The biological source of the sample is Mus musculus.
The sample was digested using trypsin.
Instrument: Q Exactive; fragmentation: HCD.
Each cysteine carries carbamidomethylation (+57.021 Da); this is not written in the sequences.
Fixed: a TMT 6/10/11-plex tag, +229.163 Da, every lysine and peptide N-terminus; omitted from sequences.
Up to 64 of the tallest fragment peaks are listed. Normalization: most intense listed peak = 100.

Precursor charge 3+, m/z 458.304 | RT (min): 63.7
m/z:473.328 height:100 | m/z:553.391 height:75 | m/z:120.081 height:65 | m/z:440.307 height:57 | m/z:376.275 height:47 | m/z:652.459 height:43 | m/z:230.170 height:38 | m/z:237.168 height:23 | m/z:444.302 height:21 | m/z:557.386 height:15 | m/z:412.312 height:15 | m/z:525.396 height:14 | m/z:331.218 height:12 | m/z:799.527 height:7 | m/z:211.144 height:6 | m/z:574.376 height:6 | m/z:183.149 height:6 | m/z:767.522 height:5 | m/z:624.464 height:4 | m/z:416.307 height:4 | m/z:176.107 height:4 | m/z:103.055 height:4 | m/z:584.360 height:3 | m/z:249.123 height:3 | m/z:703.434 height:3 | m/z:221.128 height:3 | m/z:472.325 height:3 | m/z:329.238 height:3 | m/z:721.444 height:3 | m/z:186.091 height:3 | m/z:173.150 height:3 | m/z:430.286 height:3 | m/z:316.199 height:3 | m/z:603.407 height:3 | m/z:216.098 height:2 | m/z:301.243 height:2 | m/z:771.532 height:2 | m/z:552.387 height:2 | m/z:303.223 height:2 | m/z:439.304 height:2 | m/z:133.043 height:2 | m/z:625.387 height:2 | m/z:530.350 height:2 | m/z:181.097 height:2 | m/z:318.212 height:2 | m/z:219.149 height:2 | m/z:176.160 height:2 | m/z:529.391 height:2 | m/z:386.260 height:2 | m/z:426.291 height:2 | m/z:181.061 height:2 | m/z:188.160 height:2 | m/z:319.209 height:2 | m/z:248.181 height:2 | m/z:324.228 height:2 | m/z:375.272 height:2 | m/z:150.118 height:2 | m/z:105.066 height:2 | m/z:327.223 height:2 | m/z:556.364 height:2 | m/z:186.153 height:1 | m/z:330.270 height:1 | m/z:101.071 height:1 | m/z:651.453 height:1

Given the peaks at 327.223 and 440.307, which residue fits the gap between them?
The spacing comes out at 113.084. That corresponds to leucine or isoleucine (L/I), residue mass 113.084.

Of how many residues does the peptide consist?
The peptide is 8 residues long.

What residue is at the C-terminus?
K (lysine).

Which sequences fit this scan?
PLIVFTPK
Confidence: 99%

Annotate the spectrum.
120.081 (immonium F), 221.128 (internal-FT-CO), 230.170 (cleaved tag), 237.168 (y2++), 249.123 (internal-FT), 327.223 (b1), 376.275 (y1), 412.312 (a2), 440.307 (b2), 473.328 (y2), 525.396 (a3), 553.391 (b3), 556.364 (y3-H2O), 574.376 (y3), 624.464 (a4), 652.459 (b4), 703.434 (y4-H2O), 721.444 (y4), 771.532 (a5), 799.527 (b5)

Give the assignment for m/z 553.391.
m/z 553.391: b3, the first 3 residues (PLI), charge 1+.

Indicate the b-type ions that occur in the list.
b1, b2, b3, b4 and b5.

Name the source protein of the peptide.
2-oxoglutarate dehydrogenase complex component E1 (Ogdh, Q60597), residues 853 to 860 (other genes whose proteins hold it: 1).

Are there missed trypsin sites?
Zero.